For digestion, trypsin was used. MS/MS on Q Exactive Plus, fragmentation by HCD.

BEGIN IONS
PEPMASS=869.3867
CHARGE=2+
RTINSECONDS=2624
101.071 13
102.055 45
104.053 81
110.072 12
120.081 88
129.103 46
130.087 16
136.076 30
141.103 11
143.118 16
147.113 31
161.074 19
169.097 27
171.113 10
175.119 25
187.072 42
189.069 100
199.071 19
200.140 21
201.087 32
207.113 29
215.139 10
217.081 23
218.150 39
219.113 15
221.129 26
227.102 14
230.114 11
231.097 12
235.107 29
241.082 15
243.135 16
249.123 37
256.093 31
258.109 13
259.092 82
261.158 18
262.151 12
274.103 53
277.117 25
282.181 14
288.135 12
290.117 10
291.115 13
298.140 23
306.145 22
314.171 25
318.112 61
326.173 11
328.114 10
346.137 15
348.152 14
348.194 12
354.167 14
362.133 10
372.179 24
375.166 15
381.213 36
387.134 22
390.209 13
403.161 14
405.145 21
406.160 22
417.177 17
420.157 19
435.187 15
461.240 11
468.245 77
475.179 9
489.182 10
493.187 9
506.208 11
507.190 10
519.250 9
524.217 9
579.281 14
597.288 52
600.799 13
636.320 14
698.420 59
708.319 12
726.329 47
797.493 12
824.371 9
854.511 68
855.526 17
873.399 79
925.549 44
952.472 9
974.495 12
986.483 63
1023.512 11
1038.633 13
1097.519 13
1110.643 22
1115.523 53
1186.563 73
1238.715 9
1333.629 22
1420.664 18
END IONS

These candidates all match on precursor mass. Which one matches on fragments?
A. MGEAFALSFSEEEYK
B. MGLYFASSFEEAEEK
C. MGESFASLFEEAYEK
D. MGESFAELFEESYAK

MGESFAELFEESYAK, candidate D. b and y ion matches: 4 for A, 2 for B, 8 for C and 15 for D.

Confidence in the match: secure
Matched peaks: 189.069 [b2+] | 120.081 [F immonium] | 259.092 [internal-EE] | 104.053 [M immonium] | 873.399 [y7+] | 468.245 [y4+] | 1186.563 [y10+] | 986.483 [y8+] | 318.112 [b3+] | 274.103 [internal-GES] | 1115.523 [y9+] | 597.288 [y5+] | 726.329 [y6+] | 129.103 [y1-H2O+] | 102.055 [E immonium] | 187.072 [internal-GE] | 218.150 [y2+] | 249.123 [internal-FE-CO] | 381.213 [y3+] | 201.087 [internal-AE] | 147.113 [y1+] | 256.093 [internal-GES-H2O] | 136.076 [Y immonium] | 207.113 [internal-SF-CO] | 235.107 [internal-SF] | 277.117 [internal-FE] | 314.171 [internal-AEL] | 217.081 [internal-ES] | 406.160 [internal-FEE] | 387.134 [b4-H2O+] | 1333.629 [y11+] | 306.145 [internal-SFA] | 200.140 [y2-H2O+] | 405.145 [b4+] | 199.071 [internal-ES-H2O] | 161.074 [a2+] | 261.158 [internal-LF] | 1420.664 [y12+] | 243.135 [internal-EL] | 130.087 [y1-NH3+] | 219.113 [internal-FA] | 241.082 [internal-EE-H2O] | 435.187 [internal-ESFA] | 579.281 [y5-H2O+] | 1097.519 [y9-H2O+] | 231.097 [internal-EE-CO] | 708.319 [y6-H2O+] | 288.135 [internal-SFA-H2O] | 461.240 [internal-FAEL] | 290.117 [a3+] | 215.139 [internal-EL-CO]